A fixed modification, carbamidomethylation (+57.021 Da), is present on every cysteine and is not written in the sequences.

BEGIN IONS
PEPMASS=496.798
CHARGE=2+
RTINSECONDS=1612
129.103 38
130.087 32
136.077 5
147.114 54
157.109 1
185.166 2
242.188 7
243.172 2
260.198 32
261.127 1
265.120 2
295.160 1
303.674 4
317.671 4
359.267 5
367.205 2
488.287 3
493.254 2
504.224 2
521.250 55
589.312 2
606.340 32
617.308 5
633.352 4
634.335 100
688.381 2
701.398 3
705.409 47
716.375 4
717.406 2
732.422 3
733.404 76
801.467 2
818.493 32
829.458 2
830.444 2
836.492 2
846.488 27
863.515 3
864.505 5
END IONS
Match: RYSNIVLK (0.99)
Mods: none
Calculated monoisotopic mass: 991.5815 Da
Share of listed intensity explained: 94%
Observed mass: 991.581 Da
Identified fragments:
| m/z | ion |
|---|---|
| 147.114 | y1 +K |
| 260.198 | y2 +L |
| 359.267 | y3 +V |
| 836.492 | y7 |
| 521.250 | b4 |
| 261.127 | b4^2 |
| 634.335 | b5 +I |
| 317.671 | b5^2 |
| 733.404 | b6 +V |
| 367.205 | b6^2 |
| 846.488 | b7 +L |
| 129.103 | y1-18 |
| 130.087 | y1-17 |
| 242.188 | y2-18 |
| 243.172 | y2-17 |
| 504.224 | b4-17 |
| 617.308 | b5-17 |
| 716.375 | b6-17 |
| 829.458 | b7-17 |
| 493.254 | a4 |
| 606.340 | a5 |
| 705.409 | a6 |
| 818.493 | a7 |
| 488.287 | precursor-17^2 |
| 136.077 | immonium Y |

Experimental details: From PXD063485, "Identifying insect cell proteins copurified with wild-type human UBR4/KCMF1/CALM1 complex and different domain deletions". Sample source (organism): Trichoplusia ni. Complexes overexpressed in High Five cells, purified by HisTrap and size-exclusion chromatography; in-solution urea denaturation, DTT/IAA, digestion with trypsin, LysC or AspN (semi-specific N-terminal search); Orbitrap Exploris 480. Conditions of this sample: strain: High Five cells; material: purified recombinant human UBR4/KCMF1/CALM1 complex with copurified insect proteins; extract: HisTrap affinity and size-exclusion purification. Enzyme used for proteolysis: trypsin. Acquisition details: instrument Orbitrap Exploris 480, fragmentation HCD.